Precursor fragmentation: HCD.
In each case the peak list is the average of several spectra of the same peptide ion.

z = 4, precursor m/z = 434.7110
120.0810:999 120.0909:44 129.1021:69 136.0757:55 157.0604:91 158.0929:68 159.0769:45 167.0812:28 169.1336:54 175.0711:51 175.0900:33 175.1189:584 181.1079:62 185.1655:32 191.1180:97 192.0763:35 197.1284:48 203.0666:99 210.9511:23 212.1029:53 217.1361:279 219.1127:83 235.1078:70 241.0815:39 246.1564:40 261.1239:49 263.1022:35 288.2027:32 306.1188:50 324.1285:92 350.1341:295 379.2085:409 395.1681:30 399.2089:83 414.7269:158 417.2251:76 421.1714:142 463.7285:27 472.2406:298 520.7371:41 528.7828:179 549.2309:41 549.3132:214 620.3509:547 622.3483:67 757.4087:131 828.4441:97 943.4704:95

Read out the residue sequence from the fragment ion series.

Precursor (4+) at m/z 434.7110: neutral mass 1734.815 Da.

y series | from C-terminus | start H2O + H+ (19.018):
y1 175.1189: +156.1011 = R
y2 288.2027: +113.0838 = L/I
y4 549.3132: +261.1105 = tentatively F + N, order unknown
y5 620.3509: +71.0377 = A
y6 757.4087: +137.0578 = H
y7 828.4441: +71.0354 = A
y8 943.4704: +115.0263 = D
What is left from the last y ion to MH+: 792.35 = an open gap

From the N-terminus, the b series, with one proton (1.007) as its origin:
b2 203.0666: +202.0593 = tentatively A + M, or C + V, or D + S, order unknown
b3 350.1341: +147.0675 = F
b4 421.1714: +71.0373 = A
b5 549.2309: +128.0595 = Q

Between the cleavages of b 549.2309 and y 943.4704, by the precursor mass: 244.13 = tentatively F + P, or L/I + M, order unknown

Combined: <202.0593>FAQ<244.13>DAHA<261.1105>LR. These steps give only the mass of each gap. Any L could be I.

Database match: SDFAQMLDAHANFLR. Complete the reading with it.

- SD: calculated 202.059, observed 202.0593
- ML: calculated 244.125, observed 244.13
- NF: calculated 261.111, observed 261.1105
Total: 1734.815 Da calculated, 1734.815 Da from the precursor.

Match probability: 99%
Fragment matches: 120.0810 imm(F) | 158.0929 y1-NH3 | 175.0711 a2 | 175.1189 y1 | 191.1180 internal FA-CO | 203.0666 b2 | 219.1127 internal FA | 235.1078 internal DF-CO | 263.1022 internal DF | 288.2027 y2 | 324.1285 internal DAH | 350.1341 b3 | 379.2085 y6²⁺ | 395.1681 internal DAHA | 414.7269 y7²⁺ | 421.1714 b4 | 463.7285 y8-NH3²⁺ | 472.2406 y8²⁺ | 528.7828 y9²⁺ | 549.2309 b5 | 549.3132 y4 | 620.3509 y5 | 757.4087 y6 | 828.4441 y7 | 943.4704 y8